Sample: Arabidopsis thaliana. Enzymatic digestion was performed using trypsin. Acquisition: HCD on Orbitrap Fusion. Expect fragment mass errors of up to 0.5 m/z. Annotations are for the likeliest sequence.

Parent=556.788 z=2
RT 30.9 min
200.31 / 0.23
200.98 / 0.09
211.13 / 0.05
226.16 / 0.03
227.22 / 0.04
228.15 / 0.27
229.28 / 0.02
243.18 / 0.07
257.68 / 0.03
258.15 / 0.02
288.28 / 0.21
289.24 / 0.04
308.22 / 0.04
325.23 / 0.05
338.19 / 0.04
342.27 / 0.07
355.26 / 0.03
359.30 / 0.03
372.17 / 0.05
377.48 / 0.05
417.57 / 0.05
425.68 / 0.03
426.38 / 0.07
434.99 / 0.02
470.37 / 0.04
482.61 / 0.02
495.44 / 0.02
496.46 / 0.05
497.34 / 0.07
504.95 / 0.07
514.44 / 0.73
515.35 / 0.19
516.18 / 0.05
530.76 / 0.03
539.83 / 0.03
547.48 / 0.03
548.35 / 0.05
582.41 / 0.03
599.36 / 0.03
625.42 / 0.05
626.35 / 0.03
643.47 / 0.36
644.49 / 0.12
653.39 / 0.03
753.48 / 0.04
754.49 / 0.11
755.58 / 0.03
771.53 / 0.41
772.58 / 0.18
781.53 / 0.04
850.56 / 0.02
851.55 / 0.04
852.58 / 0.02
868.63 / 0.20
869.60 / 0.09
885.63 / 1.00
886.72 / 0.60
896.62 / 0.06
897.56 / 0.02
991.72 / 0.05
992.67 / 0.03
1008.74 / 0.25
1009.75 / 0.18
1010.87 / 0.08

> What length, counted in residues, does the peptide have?
Peptide length = 9 residues.

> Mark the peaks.
288.28 y2 | 514.44 y4 | 643.47 y5 | 771.53 y6 | 885.63 y7 | 228.15 b2 | 342.27 b3 | 470.37 b4 | 599.36 b5 | 496.46 y4-H2O | 497.34 y4-NH3 | 625.42 y5-H2O | 753.48 y6-H2O | 754.49 y6-NH3 | 211.13 b2-NH3 | 325.23 b3-NH3 | 582.41 b5-NH3 | 200.31 a2 | 515.35 y4 13C | 644.49 y5 13C | 755.58 y6-NH3 13C | 772.58 y6 13C | 886.72 y7 13C

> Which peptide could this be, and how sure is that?
NLNQEPEIR
Estimated probability: 0.99